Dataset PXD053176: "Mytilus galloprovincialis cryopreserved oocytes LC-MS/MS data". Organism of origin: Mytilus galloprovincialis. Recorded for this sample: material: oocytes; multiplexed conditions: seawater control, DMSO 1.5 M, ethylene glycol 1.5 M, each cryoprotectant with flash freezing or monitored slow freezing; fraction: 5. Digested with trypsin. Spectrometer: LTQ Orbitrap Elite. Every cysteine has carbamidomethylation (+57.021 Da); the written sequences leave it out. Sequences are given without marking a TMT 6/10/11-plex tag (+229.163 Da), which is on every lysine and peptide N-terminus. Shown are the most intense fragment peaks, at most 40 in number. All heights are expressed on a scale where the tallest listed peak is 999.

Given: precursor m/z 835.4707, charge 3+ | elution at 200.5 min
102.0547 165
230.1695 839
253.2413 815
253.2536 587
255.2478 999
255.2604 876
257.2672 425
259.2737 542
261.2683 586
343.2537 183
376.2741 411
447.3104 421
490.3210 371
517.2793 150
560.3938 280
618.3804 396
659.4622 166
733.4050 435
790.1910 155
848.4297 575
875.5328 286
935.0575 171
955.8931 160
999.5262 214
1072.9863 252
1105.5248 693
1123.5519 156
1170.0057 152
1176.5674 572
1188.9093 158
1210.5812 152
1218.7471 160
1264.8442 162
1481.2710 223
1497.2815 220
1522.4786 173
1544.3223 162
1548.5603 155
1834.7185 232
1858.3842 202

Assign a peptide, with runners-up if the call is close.
LFQDDQEALLQVTDVLAK [0.99]

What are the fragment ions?
intact tag (230.1695), b7 (1105.5248), b5 (848.4297), b8 (1176.5674), b4 (733.4050), y2 (447.3104), y1 (376.2741), b3 (618.3804), b2 (490.3210), y6 (875.5328), y3 (560.3938), y16-17^2 (999.5262), b1 (343.2537), y4 (659.4622), immonium E (102.0547)